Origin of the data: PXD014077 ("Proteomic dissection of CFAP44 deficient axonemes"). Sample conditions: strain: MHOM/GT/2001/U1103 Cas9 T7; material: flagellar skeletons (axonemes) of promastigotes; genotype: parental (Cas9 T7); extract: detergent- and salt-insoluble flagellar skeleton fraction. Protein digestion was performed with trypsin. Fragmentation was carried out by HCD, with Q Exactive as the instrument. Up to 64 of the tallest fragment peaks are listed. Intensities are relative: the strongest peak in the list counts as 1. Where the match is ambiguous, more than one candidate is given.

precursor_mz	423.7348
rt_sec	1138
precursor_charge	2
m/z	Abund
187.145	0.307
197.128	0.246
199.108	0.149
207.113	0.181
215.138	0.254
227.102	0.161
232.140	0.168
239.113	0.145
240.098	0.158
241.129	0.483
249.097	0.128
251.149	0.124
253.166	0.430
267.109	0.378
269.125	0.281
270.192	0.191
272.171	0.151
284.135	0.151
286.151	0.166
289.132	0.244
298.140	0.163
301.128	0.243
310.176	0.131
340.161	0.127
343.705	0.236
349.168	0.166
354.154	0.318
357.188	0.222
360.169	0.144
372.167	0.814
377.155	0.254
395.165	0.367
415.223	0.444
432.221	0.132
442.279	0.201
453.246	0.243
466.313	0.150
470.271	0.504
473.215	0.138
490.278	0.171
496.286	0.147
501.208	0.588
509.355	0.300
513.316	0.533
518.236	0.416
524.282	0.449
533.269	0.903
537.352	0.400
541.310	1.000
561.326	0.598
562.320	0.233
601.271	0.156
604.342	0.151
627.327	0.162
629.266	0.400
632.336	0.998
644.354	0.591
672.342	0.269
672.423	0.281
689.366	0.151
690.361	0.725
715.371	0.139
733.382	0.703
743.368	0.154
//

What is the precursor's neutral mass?
845.455 Da, obtained as 2 × (m/z − 1.00728).

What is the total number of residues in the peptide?
Residues: 7.

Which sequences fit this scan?
REALAMR
Probability correct: 99%

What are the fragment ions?
269.125 -> b2-NH3+; 286.151 -> b2+; 289.132 -> y2-NH3+; 340.161 -> b3-NH3+; 357.188 -> b3+; 360.169 -> y3-NH3+; 415.223 -> precursor-NH3++; 442.279 -> a4+; 453.246 -> b4-NH3+; 470.271 -> b4+; 490.278 -> y4+; 513.316 -> a5+; 524.282 -> b5-NH3+; 541.310 -> b5+; 690.361 -> y6+

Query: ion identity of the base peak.
You are looking at b5+ at m/z 541.310, which corresponds to the first 5 residues (REALA), charge 1+.

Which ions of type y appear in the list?
y4 and y6.

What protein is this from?
Uncharacterized protein (LMXM_26_2250, E9AYK5), residues 631 to 637.